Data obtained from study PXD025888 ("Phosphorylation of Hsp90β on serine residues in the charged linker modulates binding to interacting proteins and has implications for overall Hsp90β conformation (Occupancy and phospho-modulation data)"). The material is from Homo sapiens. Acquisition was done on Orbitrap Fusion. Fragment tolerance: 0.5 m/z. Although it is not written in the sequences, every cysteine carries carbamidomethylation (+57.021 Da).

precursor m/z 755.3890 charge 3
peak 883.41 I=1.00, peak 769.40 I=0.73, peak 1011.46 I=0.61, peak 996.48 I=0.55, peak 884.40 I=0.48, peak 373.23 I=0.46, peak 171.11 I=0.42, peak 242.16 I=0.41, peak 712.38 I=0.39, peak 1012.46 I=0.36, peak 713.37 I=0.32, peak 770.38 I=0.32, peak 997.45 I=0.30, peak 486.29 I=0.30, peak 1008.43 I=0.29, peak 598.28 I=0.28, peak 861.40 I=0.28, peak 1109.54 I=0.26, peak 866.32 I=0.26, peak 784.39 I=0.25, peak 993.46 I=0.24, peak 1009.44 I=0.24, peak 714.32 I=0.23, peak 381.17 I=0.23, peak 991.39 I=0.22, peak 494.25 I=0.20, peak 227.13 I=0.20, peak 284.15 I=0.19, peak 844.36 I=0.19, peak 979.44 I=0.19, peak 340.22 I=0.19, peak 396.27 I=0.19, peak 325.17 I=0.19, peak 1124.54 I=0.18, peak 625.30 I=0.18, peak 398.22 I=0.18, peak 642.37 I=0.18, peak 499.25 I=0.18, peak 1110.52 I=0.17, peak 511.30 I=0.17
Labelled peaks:
  883.41 y8
  769.40 y7
  996.48 y9
  884.40 y8 M+1
  373.23 y3
  171.11 b2
  242.16 y2 or b3
  712.38 y6
  770.38 y7 M+1
  997.45 y9 M+1
  486.29 y4
  1008.43 b10
  598.28 y5-NH3
  861.40 b9
  1109.54 y10
  866.32 y8-NH3
  844.36 b9-NH3
  979.44 y9-NH3
  625.30 b7-H2O
  1110.52 y10 M+1
Shortlist:
* AVANETGAFFFLINGPEIMSK[+8.0142] (confidence 99%)
PTMs: a heavy SILAC label on K21 | Molecular formula: C98[13C]6H158N22[15N]2O30S | Matched intensity: 61% | Backbone bonds with an ion: 10 of 20 | Measured neutral mass: 2263.145 Da | Stretches of unproven order: A1-V2, A3-F9, P16-E17, M19-K21